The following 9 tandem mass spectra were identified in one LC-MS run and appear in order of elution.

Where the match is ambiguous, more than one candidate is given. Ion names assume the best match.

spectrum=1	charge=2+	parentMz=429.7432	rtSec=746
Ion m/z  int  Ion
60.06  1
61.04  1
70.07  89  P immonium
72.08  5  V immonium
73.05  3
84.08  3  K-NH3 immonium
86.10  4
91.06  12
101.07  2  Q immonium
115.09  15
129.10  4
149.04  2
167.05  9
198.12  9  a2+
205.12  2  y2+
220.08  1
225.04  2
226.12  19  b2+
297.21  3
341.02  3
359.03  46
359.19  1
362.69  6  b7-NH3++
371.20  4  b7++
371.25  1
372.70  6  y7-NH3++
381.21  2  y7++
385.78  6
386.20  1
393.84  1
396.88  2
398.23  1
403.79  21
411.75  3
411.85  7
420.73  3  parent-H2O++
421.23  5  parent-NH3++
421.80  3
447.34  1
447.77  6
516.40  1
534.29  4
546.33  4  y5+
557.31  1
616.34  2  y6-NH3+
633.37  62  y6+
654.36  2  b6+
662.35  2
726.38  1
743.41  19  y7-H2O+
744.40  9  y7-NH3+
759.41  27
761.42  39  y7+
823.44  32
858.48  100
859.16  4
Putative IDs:
- PQSGRKSV, probability 0.98

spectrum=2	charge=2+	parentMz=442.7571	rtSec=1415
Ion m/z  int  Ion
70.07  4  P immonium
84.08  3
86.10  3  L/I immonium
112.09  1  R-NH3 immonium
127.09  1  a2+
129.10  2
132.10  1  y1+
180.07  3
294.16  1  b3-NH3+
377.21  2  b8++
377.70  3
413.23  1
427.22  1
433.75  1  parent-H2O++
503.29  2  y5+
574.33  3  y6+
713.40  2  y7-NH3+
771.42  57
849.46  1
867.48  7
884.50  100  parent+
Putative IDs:
- GPRAGGTRL, probability 0.90

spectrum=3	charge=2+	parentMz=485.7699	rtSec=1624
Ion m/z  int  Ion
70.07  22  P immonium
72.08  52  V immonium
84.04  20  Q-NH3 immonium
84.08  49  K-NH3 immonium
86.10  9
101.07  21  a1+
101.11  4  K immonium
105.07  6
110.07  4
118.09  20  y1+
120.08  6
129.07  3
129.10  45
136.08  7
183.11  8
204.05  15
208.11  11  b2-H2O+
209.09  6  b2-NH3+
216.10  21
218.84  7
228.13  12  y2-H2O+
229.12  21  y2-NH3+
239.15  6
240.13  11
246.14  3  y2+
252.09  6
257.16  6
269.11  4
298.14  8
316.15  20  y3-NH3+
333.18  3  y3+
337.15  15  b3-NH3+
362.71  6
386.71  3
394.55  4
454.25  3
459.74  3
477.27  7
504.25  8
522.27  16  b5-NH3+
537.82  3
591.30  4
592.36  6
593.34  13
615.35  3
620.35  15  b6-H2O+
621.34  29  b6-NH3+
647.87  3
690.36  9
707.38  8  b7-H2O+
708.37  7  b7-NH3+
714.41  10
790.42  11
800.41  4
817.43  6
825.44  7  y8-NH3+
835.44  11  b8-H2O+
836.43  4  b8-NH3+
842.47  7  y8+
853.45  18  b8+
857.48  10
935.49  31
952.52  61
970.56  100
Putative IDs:
- QPQKGVSQV, probability 0.99

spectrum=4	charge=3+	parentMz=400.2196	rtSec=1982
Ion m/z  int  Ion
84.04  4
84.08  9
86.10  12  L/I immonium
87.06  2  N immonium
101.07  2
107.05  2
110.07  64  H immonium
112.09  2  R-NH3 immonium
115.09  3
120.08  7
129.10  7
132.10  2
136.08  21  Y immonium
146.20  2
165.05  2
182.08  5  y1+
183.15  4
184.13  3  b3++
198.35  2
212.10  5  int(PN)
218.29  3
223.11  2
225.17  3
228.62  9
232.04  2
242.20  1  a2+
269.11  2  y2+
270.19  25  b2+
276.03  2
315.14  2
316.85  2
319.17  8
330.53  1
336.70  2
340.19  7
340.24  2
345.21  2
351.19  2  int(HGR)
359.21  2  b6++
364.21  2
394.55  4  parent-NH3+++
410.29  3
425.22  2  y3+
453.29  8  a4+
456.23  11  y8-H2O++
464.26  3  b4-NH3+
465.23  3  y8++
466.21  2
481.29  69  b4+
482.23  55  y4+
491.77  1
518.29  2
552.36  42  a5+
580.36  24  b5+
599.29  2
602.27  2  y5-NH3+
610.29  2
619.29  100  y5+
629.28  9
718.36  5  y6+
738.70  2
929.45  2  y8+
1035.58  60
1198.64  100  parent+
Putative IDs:
- RLPNVHGRSY, probability 0.99

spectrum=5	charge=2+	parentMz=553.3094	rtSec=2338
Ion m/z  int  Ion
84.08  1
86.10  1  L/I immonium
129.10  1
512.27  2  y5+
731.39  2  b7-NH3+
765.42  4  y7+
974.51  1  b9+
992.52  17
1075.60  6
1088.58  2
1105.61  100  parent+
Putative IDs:
- SPRPRPGPEL, probability 0.90

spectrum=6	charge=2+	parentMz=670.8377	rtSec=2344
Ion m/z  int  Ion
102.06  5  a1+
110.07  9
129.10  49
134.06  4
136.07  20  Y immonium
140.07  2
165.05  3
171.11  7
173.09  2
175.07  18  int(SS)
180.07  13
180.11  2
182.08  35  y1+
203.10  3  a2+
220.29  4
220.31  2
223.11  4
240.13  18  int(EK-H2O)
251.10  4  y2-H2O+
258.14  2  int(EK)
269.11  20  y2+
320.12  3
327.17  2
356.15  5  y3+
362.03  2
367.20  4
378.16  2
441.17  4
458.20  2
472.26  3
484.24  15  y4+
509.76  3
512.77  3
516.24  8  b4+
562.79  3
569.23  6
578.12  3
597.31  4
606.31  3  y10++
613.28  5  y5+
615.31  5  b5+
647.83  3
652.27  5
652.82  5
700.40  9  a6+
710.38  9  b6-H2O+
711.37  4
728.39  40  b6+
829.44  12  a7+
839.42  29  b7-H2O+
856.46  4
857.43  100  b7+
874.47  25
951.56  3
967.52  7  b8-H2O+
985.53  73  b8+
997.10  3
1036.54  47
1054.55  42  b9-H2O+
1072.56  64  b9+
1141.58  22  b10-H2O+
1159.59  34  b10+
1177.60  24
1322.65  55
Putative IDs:
- ETERVLEKSSY, probability 0.99

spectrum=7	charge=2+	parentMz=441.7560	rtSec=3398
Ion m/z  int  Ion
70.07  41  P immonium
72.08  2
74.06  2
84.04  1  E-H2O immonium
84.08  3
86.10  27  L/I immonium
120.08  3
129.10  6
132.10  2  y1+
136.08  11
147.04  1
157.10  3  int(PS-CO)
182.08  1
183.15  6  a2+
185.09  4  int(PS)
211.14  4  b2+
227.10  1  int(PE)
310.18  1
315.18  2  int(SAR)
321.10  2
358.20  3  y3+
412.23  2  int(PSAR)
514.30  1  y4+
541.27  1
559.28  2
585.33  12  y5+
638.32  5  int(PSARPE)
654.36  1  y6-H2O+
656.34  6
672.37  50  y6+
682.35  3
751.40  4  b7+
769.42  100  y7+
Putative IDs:
- LPSARPEL, probability 0.99

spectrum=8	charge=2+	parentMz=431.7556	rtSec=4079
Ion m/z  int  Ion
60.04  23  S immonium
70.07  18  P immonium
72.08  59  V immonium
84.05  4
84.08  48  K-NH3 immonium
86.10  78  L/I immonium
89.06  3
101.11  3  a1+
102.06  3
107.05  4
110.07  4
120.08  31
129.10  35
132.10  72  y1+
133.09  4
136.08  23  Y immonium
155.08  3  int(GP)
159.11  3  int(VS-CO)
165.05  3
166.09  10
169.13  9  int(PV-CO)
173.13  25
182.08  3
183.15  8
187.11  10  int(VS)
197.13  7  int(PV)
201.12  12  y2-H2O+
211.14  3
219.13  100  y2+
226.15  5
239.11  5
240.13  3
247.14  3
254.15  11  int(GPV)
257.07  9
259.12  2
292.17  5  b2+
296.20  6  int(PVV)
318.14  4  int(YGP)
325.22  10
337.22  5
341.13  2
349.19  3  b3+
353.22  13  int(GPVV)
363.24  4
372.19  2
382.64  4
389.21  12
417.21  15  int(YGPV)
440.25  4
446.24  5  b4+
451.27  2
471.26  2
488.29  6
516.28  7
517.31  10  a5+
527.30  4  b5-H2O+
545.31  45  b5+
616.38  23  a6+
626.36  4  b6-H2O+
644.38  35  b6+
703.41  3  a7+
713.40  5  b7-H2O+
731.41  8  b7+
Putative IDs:
- KYGPVVSL, probability 0.99

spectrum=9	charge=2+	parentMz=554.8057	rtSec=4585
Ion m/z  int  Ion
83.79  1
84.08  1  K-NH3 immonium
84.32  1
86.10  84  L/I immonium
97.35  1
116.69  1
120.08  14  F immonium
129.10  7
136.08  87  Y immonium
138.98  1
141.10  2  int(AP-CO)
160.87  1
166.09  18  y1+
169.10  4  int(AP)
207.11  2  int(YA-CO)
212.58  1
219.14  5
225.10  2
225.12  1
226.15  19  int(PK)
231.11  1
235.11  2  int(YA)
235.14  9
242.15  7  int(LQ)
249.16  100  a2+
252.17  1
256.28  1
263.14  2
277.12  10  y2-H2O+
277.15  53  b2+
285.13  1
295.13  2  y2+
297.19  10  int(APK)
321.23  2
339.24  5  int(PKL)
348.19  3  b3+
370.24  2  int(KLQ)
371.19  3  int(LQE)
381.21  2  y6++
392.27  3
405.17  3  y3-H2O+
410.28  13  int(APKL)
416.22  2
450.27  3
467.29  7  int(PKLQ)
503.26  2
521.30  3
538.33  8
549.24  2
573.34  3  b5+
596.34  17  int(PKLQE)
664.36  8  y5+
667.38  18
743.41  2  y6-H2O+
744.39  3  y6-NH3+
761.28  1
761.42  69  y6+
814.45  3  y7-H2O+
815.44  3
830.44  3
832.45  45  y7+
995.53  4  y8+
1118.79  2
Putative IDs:
- IYAPKLQEF, probability 0.99

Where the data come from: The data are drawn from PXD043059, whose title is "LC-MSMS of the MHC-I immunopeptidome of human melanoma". The sample originates from Homo sapiens. Experimental condition: extract: MHC class I immunoprecipitated peptides. Which protease was used? None; the peptides were measured undigested. Measurements were performed with orbitrap as the instrument.